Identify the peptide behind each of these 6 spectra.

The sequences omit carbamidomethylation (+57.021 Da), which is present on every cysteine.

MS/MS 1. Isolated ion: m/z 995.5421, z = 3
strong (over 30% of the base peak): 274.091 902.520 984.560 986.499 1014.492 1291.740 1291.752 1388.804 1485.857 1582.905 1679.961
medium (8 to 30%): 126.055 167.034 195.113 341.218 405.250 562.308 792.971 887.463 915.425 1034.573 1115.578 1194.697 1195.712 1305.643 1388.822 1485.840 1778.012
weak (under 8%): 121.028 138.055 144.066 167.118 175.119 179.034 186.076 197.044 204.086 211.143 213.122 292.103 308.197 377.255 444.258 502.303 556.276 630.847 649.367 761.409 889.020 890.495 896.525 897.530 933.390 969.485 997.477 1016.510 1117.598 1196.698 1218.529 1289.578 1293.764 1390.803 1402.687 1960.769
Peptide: RVNQSENSVPPPPPPPPPLPPPPPNPIR
P(correct): 0.90
Theoretical neutral mass: 2983.6032 Da; Backbone bonds with an ion: 13 of 27; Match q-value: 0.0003; Residues the ladder does not order: R1-S8, P18-L19, P21-I27
Fragment assignments: 167.118 internal-PP-CO, 175.119 y1, 195.113 internal-PP, 211.143 internal-PL, 308.197 internal-PPL, 405.250 internal-PPPL, 444.258 y8++, 502.303 internal-PPPPL, 556.276 b10++, 889.020 y17++, 915.425 b8, 984.560 y9, 986.499 a9, 997.477 b9-NH3, 1014.492 b9, 1194.697 y11, 1291.752 y12, 1305.643 b12, 1388.804 y13, 1485.857 y14, 1582.905 y15, 1679.961 y16

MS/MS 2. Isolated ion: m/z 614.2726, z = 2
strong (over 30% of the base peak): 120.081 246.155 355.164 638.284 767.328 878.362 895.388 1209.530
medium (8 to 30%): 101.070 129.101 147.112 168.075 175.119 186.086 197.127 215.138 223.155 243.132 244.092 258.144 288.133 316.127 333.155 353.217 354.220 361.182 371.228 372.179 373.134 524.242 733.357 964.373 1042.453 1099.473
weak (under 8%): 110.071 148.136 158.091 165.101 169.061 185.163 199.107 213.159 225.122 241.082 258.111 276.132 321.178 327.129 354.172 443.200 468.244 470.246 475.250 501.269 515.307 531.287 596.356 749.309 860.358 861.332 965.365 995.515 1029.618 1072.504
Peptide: QGFQENYDAR
P(correct): 0.99
Theoretical neutral mass: 1226.5316 Da; Backbone bonds with an ion: 9 of 9; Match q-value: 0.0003; Residues the ladder does not order: none
Fragment assignments: 101.070 a1, 120.081 imm(F), 158.091 a2, 168.075 b2-H2O, 169.061 b2-NH3, 175.119 y1, 186.086 b2, 244.092 internal-EN, 246.155 y2, 276.132 internal-FQ, 316.127 b3-NH3, 333.155 b3, 361.182 y3, 443.200 b4-H2O, 524.242 y4, 638.284 y5, 749.309 y6-H2O, 767.328 y6, 878.362 y7-NH3, 895.388 y7, 964.373 b8-H2O, 965.365 b8-NH3, 1042.453 y8, 1099.473 y9

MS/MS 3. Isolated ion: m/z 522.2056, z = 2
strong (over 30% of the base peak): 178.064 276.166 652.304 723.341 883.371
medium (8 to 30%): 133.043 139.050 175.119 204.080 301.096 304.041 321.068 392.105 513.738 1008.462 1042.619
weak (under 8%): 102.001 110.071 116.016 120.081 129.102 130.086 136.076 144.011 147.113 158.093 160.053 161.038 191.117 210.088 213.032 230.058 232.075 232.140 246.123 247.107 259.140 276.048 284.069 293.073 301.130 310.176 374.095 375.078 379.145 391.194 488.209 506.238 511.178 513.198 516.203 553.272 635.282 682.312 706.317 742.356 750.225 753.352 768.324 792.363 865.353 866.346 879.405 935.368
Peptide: CCAFNDTR
P(correct): 0.99
Theoretical neutral mass: 1042.3960 Da; Backbone bonds with an ion: 6 of 7; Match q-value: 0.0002; Residues the ladder does not order: F4-N5
Fragment assignments: 120.081 imm(F), 133.043 a1, 158.093 y1-NH3, 175.119 y1, 204.080 internal-CA-CO, 232.075 internal-CA, 259.140 y2-NH3, 276.166 y2, 293.073 a2, 321.068 b2, 374.095 b3-H2O, 379.145 internal-CAF, 391.194 y3, 392.105 b3, 488.209 y4-NH3, 513.198 precursor-H2O++, 635.282 y5-NH3, 652.304 y5, 706.317 y6-NH3, 723.341 y6, 865.353 y7-H2O, 866.346 y7-NH3, 883.371 y7

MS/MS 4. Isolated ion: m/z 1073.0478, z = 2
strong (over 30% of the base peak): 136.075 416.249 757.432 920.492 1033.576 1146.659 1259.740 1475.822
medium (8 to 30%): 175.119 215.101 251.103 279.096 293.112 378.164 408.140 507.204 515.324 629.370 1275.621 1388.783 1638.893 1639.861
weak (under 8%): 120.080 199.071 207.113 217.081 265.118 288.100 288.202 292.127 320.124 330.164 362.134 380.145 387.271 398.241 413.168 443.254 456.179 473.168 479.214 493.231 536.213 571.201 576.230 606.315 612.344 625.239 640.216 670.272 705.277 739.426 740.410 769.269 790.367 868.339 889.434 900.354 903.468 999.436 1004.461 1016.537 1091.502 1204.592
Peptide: VDYEYSELLLYQNQVLR
P(correct): 0.99
Theoretical neutral mass: 2144.0790 Da; Backbone bonds with an ion: 15 of 16; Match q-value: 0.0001; Residues the ladder does not order: V1-D2
Fragment assignments: 136.075 imm(Y), 175.119 y1, 199.071 internal-SE-H2O, 215.101 b2, 217.081 internal-SE, 251.103 internal-YS, 265.118 internal-YE-CO, 279.096 internal-DY, 288.202 y2, 292.127 internal-YQ, 293.112 internal-YE, 330.164 internal-SEL, 362.134 internal-EYS-H2O, 378.164 b3, 380.145 internal-EYS, 387.271 y3, 408.140 internal-DYE, 456.179 internal-YEY, 479.214 a4, 493.231 internal-YSEL, 507.204 b4, 515.324 y4, 571.201 internal-DYEY, 612.344 y5-NH3, 629.370 y5, 670.272 b5, 740.410 y6-NH3, 757.432 y6, 868.339 b7-H2O, 903.468 y7-NH3, 920.492 y7, 999.436 b8, 1016.537 y8-NH3, 1033.576 y8, 1146.659 y9, 1259.740 y10, 1388.783 y11, 1475.822 y12, 1638.893 y13

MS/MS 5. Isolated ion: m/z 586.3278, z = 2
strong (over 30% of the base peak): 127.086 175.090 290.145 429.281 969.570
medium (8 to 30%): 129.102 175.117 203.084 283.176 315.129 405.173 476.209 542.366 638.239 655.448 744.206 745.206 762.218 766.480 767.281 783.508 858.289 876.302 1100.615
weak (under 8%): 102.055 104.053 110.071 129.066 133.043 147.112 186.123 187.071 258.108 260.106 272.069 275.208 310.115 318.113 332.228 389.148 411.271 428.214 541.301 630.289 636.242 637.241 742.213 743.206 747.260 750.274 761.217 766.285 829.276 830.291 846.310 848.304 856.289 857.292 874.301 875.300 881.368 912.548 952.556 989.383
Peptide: AMGEQLLPGKK
P(correct): 0.99
Theoretical neutral mass: 1170.6431 Da; Backbone bonds with an ion: 10 of 10; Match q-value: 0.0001; Residues the ladder does not order: none
Fragment assignments: 102.055 imm(E), 104.053 imm(M), 129.102 y1-H2O, 147.112 y1, 175.090 a2, 186.123 internal-GK, 187.071 internal-GE, 203.084 b2, 258.108 internal-EQ, 260.106 b3, 275.208 y2, 283.176 internal-PGK, 315.129 internal-GEQ, 318.113 internal-MGE, 332.228 y3, 389.148 b4, 411.271 y4-H2O, 428.214 internal-GEQL, 429.281 y4, 542.366 y5, 630.289 b6, 655.448 y6, 766.480 y7-NH3, 783.508 y7, 912.548 y8, 969.570 y9, 1100.615 y10

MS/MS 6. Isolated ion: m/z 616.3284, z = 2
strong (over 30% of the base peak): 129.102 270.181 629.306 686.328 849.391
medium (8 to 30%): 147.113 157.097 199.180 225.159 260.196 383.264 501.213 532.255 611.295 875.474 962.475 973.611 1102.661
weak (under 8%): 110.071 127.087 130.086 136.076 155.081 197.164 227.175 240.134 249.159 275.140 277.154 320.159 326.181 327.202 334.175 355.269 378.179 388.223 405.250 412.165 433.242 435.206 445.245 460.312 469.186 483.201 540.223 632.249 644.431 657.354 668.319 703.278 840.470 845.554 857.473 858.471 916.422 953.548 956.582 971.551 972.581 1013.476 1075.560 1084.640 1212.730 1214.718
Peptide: GVLLYGPPGCAK
P(correct): 0.99
Theoretical neutral mass: 1230.6431 Da; Backbone bonds with an ion: 9 of 11; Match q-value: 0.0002; Residues the ladder does not order: G1-V2, C10-A11
Fragment assignments: 127.087 internal-GP-CO, 129.102 a2, 130.086 y1-NH3, 136.076 imm(Y), 147.113 y1, 155.081 internal-GP, 157.097 b2, 199.180 internal-LL-CO, 227.175 internal-LL, 249.159 internal-LY-CO, 270.181 b3, 277.154 internal-LY, 334.175 internal-LYG, 355.269 a4, 378.179 y3, 383.264 b4, 412.165 internal-PPGC, 435.206 y4, 483.201 internal-PPGCA, 532.255 y5, 629.306 y6, 686.328 y7, 849.391 y8, 962.475 y9, 1075.560 y10
Likely interfering peptide: KEQSLALSILK, 2+, precursor 615.38. Ions: 260.196 y2, 460.312 y4, 644.431 y6, 657.354 b6, 857.473 b8

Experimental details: Cell line proteomes, deep-scale with peptide fractionation; LC-MS/MS on an Orbitrap Fusion Lumos; reanalysed with MaxQuant. Protease used: trypsin. Spectrometer: Orbitrap Fusion Lumos.